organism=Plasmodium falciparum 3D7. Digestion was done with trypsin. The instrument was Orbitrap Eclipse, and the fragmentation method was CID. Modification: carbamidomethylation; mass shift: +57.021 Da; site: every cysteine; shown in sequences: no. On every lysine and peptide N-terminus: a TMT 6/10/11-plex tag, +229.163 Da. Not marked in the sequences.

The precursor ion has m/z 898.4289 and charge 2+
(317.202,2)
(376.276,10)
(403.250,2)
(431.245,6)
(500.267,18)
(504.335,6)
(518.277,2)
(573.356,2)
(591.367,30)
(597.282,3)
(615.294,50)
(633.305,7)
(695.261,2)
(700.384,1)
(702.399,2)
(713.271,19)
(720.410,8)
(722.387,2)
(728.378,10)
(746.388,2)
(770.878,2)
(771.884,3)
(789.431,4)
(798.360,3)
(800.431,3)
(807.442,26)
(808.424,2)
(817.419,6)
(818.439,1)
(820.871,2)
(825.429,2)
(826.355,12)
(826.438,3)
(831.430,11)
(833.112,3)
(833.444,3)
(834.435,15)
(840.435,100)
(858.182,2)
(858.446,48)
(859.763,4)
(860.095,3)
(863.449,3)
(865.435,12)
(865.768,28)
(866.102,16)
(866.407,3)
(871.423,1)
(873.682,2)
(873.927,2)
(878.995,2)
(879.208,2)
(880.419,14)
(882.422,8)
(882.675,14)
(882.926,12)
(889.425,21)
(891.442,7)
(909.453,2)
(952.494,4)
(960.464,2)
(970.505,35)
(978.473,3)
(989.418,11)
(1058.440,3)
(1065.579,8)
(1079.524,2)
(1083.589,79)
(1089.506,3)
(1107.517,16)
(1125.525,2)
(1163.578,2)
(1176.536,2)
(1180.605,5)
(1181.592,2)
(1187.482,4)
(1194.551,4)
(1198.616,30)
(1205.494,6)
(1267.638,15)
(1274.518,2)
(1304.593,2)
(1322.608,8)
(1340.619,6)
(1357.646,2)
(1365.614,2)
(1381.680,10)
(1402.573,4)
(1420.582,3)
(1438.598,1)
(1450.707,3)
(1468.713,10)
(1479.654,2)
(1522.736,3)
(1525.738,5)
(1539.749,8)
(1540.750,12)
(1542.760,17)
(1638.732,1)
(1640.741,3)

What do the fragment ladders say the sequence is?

The precursor sits at m/z 898.4289 with charge 2+, so the neutral mass is 1794.843 Da.

For the y series, read from the C-terminus and start from water plus a proton (19.018):
y1 376.276: +357.258 = K(+229.16)
y2 504.335: +128.059 = Q
y3 591.367: +87.032 = S
y4 720.410: +129.043 = E
y5 807.442: +87.032 = S
y6 970.505: +163.063 = Y
y7 1083.589: +113.084 = L/I
y8 1198.616: +115.027 = D
y9 1365.614: +166.998 = S(+79.97)
y10 1479.654: +114.040 = N
From the end of the y ladder to the whole peptide (MH+): 316.20 = S with the terminal +229.16

Here is the b series, read from the N-terminus and starting from a proton (1.007):
b1 317.202: +316.195 = S with the terminal +229.16
b2 431.245: +114.043 = N
b 713.271: +282.026 = residues left unassigned
b 826.355: +113.084 = L/I
b 989.418: +163.063 = Y
b 1205.494: +216.076 = a gap that may be D + T, or E + S (this step gives no order)
b 1420.582: +215.088 = a gap that may be N + T, or Q + S (this step gives no order)
Mass difference, last b ion to MH+ minus H2O: 357.26 = K(+229.16)

We match the spectrum to SNS[+79.9663]DIYSESQK, calculated mass 1794.844 Da. The steps do not tell L from I, so the letters chosen there are not shown by the ladders.

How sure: 0.99
Assignments: y1 376.276; y2 504.335; y3 591.367; y4 720.410; y5 807.442; y6 970.505; y7 1083.589; y8 1198.616; y9 1365.614; y10 1479.654; b1 317.202; b2 431.245; b4 713.271; b5 826.355; b6 989.418; b8 1205.494; b10 1420.582; y3-H2O 573.356; y4-H2O 702.399; y5-H2O 789.431; y6-H2O 952.494; y7-H2O 1065.579; y8-H2O 1180.605; y8-NH3 1181.592; y9-H3PO4 1267.638; y10-H3PO4 1381.680; b3-H3PO4 500.267; b4-H3PO4 615.294; b4-H2O 695.261; b5-H3PO4 728.378; b6-H3PO4 891.442; b7-H3PO4 978.473; b7-H2O 1058.440; b8-H3PO4 1107.517; b8-H2O 1187.482; b9-H3PO4 1194.551; b9-H2O 1274.518; b10-H3PO4 1322.608; b10-H2O 1402.573; a2 403.250; a5 798.360; precursor-H2O(2+) 889.425